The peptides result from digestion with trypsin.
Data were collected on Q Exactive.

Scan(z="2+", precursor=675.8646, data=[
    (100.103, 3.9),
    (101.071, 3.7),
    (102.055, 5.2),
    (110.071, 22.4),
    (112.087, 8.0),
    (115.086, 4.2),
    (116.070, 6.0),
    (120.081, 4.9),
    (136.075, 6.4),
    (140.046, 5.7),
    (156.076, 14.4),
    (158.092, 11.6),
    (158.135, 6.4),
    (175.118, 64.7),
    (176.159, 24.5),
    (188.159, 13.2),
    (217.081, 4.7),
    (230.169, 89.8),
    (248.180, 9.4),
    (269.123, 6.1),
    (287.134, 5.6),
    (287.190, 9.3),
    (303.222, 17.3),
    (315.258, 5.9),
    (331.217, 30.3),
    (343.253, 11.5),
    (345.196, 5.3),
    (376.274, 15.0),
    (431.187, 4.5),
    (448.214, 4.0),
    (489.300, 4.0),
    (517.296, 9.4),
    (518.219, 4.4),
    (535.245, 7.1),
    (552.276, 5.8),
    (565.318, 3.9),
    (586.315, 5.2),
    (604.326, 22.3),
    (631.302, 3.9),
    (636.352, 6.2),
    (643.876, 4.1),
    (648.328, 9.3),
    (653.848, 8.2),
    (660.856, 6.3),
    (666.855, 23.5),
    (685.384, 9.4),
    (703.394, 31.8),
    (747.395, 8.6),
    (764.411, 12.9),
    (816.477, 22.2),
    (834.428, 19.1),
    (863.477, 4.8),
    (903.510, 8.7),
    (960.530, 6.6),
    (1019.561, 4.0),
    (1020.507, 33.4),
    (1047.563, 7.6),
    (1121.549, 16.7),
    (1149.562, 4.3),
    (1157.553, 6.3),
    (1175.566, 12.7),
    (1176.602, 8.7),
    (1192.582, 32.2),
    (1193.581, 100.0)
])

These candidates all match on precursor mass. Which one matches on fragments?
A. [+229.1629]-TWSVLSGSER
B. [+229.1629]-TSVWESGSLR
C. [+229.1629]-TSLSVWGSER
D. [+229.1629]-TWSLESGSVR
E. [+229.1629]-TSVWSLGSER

(A)
b and y ion matches: 16 for A, 6 for B, 8 for C, 8 for D and 10 for E.

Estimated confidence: firm
Marked peaks:
230.169 intact tag
175.118 y1
1020.507 y9
703.394 b4
331.217 b1
666.855 precursor-H2O²⁺
604.326 b3
816.477 b5
834.428 y8
303.222 a1
158.092 y1-NH3
517.296 b2
685.384 b4-H2O
648.328 y6
903.510 b6
1176.602 b9
747.395 y7
112.087 Imm-R-NH3
1047.563 b8
535.245 y5
960.530 b7
287.134 y2-NH3
586.315 b3-H2O
102.055 Imm-E
217.081 internal SE
431.187 y4-NH3
518.219 y5-NH3
489.300 a2
1019.561 a8
448.214 y4
631.302 y6-NH3